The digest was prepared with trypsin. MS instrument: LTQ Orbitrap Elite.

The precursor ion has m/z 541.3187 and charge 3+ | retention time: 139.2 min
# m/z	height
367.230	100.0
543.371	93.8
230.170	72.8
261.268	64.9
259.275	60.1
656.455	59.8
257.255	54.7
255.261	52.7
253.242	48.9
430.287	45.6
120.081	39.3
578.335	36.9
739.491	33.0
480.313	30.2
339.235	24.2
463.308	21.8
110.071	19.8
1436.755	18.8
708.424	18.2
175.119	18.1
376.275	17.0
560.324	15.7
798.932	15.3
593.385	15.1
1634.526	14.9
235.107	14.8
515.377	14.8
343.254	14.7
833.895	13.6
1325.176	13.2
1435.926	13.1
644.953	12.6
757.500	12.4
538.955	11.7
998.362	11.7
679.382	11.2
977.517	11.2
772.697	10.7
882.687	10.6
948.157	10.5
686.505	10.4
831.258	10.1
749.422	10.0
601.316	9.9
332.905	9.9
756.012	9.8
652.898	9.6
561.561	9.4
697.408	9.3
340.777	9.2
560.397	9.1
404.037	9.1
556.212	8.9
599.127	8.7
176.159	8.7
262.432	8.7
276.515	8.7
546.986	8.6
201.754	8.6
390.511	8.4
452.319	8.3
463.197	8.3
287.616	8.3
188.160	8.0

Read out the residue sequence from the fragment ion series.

The precursor at m/z 541.3187 with charge 3+ has a neutral mass of 1620.934 Da.

y ladder (C-terminus first), start = water + proton (19.018):
y1 376.275: +357.257 = K(+229.16)
y2 463.308: +87.033 = S
y3 578.335: +115.027 = D
y4 679.382: +101.047 = T
Last y -> MH+ (whole peptide): 942.56 = a gap of unknown composition

b ladder, starting at 1.007 for a proton, read from the N-terminus:
b1 343.254: +342.247 = L/I with the terminal +229.16
b2 430.287: +87.033 = S
b3 543.371: +113.084 = L/I
b4 656.455: +113.084 = L/I
b5 757.500: +101.045 = T

Joining the ladders at b 757.500 and y 679.382: 186.07 = a gap that fits W, or A + D, or E + G (order open)

These steps get as far as [+229.1629]-LSLLT{186.07}TDSK[+229.1629], leaving the gaps open. L is written for L/I.

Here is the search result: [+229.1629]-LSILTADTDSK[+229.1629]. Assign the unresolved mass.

Gap 186.07 -> AD (186.064)
The peptide's calculated mass is 1620.934 Da.

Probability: 99%
Peak assignments:
  543.371 b3
  230.170 tag ion
  656.455 b4
  430.287 b2
  578.335 y3
  739.491 b5-H2O
  463.308 y2
  376.275 y1
  560.324 y3-H2O
  515.377 a3
  343.254 b1
  757.500 b5
  679.382 y4